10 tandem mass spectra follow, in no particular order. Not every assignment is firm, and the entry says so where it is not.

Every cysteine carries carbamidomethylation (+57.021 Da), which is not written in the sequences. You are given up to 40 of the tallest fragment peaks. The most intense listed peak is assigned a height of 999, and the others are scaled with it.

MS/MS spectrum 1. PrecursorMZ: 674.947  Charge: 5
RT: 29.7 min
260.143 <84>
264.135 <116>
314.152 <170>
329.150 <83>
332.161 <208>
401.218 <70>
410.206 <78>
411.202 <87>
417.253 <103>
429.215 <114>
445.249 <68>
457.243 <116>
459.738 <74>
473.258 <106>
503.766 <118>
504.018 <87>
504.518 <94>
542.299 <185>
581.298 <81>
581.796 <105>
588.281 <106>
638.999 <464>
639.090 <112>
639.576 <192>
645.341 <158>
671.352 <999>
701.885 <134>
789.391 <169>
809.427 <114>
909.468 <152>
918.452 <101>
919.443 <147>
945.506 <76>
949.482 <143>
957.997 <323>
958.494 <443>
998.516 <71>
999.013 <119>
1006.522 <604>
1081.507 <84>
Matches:
1) TEMKQEAPPSFLPPEASQLKTDRPQFQNR (good)
Fragment matches: 945.506 (y7) | 473.258 (y7^2) | 581.298 (y9^2) | 645.341 (y10^2) | 701.885 (y11^2) | 809.427 (y13^2) | 909.468 (y15^2) | 957.997 (y16^2) | 638.999 (y16^3) | 1006.522 (y17^2) | 671.352 (y17^3) | 949.482 (y16-NH3^2) | 1081.507 (b10-H2O) | 260.143 (internal-MK) | 314.152 (internal-PSF-H2O) | 332.161 (internal-PSF) | 429.215 (internal-PPSF) | 445.249 (internal-PSFL) | 457.243 (internal-KQEA) | 542.299 (internal-PPSFL) | 581.796 (y9^2 M+1) | 958.494 (y16^2 M+1)

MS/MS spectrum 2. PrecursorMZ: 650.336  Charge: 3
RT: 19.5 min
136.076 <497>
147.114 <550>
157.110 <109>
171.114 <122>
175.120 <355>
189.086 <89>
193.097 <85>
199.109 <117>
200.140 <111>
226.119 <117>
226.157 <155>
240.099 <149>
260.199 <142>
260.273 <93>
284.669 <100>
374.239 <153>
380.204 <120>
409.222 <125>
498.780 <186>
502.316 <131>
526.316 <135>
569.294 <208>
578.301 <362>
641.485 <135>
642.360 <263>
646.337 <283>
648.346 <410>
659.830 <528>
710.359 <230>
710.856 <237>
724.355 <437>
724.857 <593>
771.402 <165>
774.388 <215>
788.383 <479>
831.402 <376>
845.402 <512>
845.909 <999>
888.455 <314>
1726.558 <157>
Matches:
1) RTPGRPTSSQSYEQNIK (good)
Fragment matches: 147.114 (y1) | 260.199 (y2) | 374.239 (y3) | 284.669 (b5^2) | 578.301 (b11^2) | 659.830 (b12^2) | 724.355 (b13^2) | 788.383 (b14^2) | 845.402 (b15^2) | 648.346 (b6-NH3) | 569.294 (b11-H2O^2) | 171.114 (internal-TP-CO) | 199.109 (internal-TP) | 136.076 (imm. Y) | 724.857 (b13^2 M+1) | 845.909 (b15^2 M+1)

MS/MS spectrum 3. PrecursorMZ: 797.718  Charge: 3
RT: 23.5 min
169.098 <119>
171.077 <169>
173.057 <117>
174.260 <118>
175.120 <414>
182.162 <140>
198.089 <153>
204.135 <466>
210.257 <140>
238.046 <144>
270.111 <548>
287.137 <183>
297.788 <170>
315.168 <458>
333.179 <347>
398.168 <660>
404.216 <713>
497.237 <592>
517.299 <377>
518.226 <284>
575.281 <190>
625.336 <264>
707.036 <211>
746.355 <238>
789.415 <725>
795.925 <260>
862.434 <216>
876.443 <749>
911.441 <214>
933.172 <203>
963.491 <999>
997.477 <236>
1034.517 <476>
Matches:
1) GDPGDQVKVEGSSTASSGSQLAEGK (good)
Fragment matches: 204.135 (y2) | 333.179 (y3) | 404.216 (y4) | 517.299 (y5) | 789.415 (y8) | 876.443 (y9) | 963.491 (y10) | 1034.517 (y11) | 173.057 (b2) | 270.111 (b3) | 315.168 (y3-H2O) | 398.168 (internal-PGDQ) | 497.237 (internal-PGDQV) | 625.336 (internal-PGDQVK)

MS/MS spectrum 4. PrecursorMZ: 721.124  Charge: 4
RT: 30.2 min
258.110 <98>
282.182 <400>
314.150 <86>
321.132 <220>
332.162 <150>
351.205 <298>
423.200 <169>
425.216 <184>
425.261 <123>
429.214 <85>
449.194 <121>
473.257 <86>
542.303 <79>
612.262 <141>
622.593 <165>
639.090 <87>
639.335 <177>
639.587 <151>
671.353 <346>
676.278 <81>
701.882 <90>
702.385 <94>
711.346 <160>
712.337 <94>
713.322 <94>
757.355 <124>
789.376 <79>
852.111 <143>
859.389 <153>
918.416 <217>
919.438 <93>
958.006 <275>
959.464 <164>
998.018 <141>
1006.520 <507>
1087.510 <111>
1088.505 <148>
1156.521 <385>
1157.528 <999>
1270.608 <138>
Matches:
1) QEAPPSFLPPEASQLKTDRPQFQNR (good)
Fragment matches: 473.257 (y7^2) | 701.882 (y11^2) | 958.006 (y16^2) | 1006.520 (y17^2) | 671.353 (y17^3) | 639.090 (y22^4) | 258.110 (b2) | 757.355 (b7) | 998.018 (y17-NH3^2) | 314.150 (internal-PSF-H2O) | 332.162 (internal-PSF) | 429.214 (internal-PPSF) | 542.303 (internal-PPSFL) | 639.335 (y22^4 M+1) | 639.587 (y22^4 M+2) | 702.385 (y11^2 M+1)

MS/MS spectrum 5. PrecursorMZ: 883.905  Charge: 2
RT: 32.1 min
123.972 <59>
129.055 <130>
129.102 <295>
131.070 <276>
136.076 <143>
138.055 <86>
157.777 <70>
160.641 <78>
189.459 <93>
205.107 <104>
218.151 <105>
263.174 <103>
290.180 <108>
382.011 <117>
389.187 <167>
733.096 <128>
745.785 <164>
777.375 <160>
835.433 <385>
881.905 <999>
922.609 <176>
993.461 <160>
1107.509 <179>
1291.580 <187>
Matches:
1) KMEDGVGCLETAEEAK (good)
Fragment matches: 218.151 (y2) | 777.375 (y7) | 1107.509 (y10) | 389.187 (b3) | 1291.580 (b12) | 129.102 (y1-H2O)

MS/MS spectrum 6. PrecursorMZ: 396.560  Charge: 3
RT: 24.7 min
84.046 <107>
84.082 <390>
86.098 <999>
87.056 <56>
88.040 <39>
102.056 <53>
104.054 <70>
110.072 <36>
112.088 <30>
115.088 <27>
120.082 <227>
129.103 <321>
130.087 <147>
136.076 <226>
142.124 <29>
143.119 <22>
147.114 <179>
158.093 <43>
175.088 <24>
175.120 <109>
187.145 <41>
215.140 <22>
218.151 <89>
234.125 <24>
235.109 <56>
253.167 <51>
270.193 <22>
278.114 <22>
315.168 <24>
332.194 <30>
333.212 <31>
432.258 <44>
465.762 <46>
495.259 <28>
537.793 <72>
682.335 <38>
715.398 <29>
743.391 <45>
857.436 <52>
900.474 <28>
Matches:
1) ILVGNKCDLR (tentative)
2) LSLPSVSATNAK (speculative)
Fragment matches under the best match: 175.120 (y1) | 537.793 (y9^2) | 900.474 (b8) | 158.093 (y1-NH3) | 270.193 (y2-H2O) | 84.082 (imm. K-NH3) | 86.098 (imm. L/I) | 87.056 (imm. N) | 88.040 (imm. D) | 112.088 (imm. R-NH3)

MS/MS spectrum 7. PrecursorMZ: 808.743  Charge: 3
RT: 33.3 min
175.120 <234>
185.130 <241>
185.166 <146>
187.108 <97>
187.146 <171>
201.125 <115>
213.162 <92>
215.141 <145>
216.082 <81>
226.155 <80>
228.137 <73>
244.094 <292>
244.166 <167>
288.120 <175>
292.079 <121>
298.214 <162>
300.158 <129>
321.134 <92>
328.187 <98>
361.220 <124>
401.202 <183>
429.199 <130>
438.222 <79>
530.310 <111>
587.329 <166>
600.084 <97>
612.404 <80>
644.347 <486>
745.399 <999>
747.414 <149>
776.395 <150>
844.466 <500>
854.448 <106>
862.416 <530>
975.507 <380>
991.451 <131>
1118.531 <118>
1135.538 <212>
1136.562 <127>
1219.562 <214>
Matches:
1) ITDAIKFDTGNLCMVTGGANLGR (good)
Fragment matches: 175.120 (y1) | 530.310 (y5) | 587.329 (y6) | 644.347 (y7) | 745.399 (y8) | 844.466 (y9) | 975.507 (y10) | 1135.538 (y11) | 215.141 (b2) | 401.202 (b4) | 187.146 (a2) | 185.130 (internal-AI) | 201.125 (internal-VT) | 228.137 (internal-NL) | 288.120 (internal-TDA) | 292.079 (internal-CM) | 300.158 (internal-DAI)

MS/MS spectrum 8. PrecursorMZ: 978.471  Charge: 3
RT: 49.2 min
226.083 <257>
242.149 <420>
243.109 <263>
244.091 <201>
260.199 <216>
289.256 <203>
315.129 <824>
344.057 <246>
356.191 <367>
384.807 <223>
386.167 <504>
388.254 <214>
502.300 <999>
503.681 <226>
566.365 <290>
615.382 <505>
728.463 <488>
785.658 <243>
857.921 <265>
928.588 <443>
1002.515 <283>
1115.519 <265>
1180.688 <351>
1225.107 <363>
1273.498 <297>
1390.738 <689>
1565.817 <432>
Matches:
1) AVADQAMQDNSTHSSPDSYSLLLNQLK (good)
Fragment matches: 260.199 (y2) | 388.254 (y3) | 502.300 (y4) | 615.382 (y5) | 728.463 (y6) | 928.588 (y8) | 1390.738 (y12) | 1002.515 (y18^2) | 1225.107 (y22^2) | 242.149 (b3) | 1115.519 (y20-NH3^2) | 243.109 (internal-NQ) | 244.091 (internal-DQ) | 315.129 (internal-ADQ) | 356.191 (internal-LNQ) | 386.167 (internal-ADQA)

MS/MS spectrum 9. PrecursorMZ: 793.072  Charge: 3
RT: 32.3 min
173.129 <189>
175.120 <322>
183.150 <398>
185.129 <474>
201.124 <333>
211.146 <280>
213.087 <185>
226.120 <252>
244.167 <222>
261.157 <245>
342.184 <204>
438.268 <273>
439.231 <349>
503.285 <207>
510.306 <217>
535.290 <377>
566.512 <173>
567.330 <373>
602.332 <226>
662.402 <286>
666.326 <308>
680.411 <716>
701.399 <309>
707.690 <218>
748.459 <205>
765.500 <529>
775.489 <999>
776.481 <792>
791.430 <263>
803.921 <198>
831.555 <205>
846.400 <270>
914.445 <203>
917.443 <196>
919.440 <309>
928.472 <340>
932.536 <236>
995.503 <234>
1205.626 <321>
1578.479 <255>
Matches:
1) LASYLDKVQALEEANNDLENK (good)
Fragment matches: 261.157 (y2) | 503.285 (y4) | 846.400 (y7) | 917.443 (y8) | 185.129 (b2) | 791.430 (b7) | 244.167 (a3)

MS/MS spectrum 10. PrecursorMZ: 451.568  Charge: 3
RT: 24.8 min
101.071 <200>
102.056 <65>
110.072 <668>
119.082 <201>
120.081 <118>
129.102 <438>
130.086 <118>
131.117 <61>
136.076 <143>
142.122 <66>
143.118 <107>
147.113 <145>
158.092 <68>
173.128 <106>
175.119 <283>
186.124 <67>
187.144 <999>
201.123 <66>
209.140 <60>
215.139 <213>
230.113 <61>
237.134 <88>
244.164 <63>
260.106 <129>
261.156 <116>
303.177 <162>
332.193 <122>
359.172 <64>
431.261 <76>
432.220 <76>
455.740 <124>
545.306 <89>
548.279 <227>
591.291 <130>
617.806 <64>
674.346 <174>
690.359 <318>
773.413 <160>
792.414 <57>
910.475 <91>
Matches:
1) TQNVHVEIEQR (firm)
Fragment matches: 175.119 (y1) | 303.177 (y2) | 432.220 (y3) | 545.306 (y4) | 674.346 (y5) | 773.413 (y6) | 910.475 (y7) | 455.740 (y7^2) | 230.113 (b2) | 158.092 (y1-NH3) | 617.806 (y10-NH3^2) | 101.071 (imm. Q) | 102.056 (imm. E) | 110.072 (imm. H)

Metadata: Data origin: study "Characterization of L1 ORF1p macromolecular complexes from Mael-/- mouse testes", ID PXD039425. Organism: Mus musculus. The study characterises proteins bound to LINE-1 ORF1p in testes of piRNA-deficient Maelstrom null mice, where ORF1p forms cytoplasmic aggregates in spermatocytes. Anti-ORF1p co-immunoprecipitations were compared with beads-only and IgG isotype controls in two independent experiments. The design also includes higher-stringency washes (300 mM KCl) and RNase treatment of extracts before immunoprecipitation. The protease used was trypsin. MS2 spectra: HCD, acquired on Q Exactive.